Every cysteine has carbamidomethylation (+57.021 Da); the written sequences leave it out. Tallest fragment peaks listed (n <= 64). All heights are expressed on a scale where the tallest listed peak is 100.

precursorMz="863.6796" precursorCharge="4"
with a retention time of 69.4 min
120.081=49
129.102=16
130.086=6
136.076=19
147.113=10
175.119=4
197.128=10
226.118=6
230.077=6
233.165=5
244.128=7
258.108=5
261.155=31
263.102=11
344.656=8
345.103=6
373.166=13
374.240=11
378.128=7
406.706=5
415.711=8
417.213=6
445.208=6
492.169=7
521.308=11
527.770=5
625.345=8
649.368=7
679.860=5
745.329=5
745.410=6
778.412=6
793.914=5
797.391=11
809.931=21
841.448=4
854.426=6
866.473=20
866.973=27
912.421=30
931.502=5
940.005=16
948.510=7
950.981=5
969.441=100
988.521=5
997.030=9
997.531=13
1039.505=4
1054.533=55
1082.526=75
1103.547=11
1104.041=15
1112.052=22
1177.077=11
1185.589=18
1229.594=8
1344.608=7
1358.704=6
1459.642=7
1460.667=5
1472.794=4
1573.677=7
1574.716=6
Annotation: y1 +K at 147.113 | y2 +N at 261.155 | y3 +I at 374.240 | y4 +F at 521.308 | y5 +Q at 649.368 | y6 +E at 778.412 | y8 +GL at 948.510 | y12²⁺ at 745.410 | y13²⁺ +E at 809.931 | y14²⁺ +I at 866.473 | y15²⁺ +F at 940.005 | y16²⁺ +N at 997.030 | y17²⁺ +D at 1054.533 | y18²⁺ +D at 1112.052 | y19²⁺ +F at 1185.589 | b5 at 625.345 | b7 +GD at 797.391 | b8 +D at 912.421 | b9 +G at 969.441 | b10 +I at 1082.526 | b11 +F at 1229.594 | b12 +D at 1344.608 | b13 +D at 1459.642 | b14 +N at 1573.677 | y1-H2O at 129.102 | y1-NH3 at 130.086 | y2-NH3 at 244.128 | y12-NH3 at 1472.794 | y16-NH3²⁺ at 988.521 | y18-NH3²⁺ at 1103.547 | y19-NH3²⁺ at 1177.077 | a2 at 197.128 | internal DN at 230.077 | internal EQ at 258.108 | internal FD at 263.102 | internal DDN at 345.103 | internal FDD at 378.128 | internal FDDN at 492.169 | immonium F at 120.081 | y14²⁺ M+1 at 866.973 | y16²⁺ M+1 at 997.531 | y18-NH3²⁺ M+1 at 1104.041
Potential peptides:
1. (pyro)-QLPFRGDDGIFDDNFIEERKQGLEQFINK | 99%
Mods: cyclisation to pyroglutamate on the N-terminus
Molecular formula: C155H231N41O49
Precursor mass error: +1.4 ppm
Explained intensity: 84%
Cleavages seen: 19 of 28
Organism: Homo sapiens

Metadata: Sample organism: Homo sapiens. Conditions of this sample: clinical group: histologically normal; time: fetal; material: ovary; extract: basic reversed-phase peptide fractionation; method: basic reversed-phase fractionation, LTQ Orbitrap Elite; fraction: 17. The protease used was trypsin. Fragmented by HCD.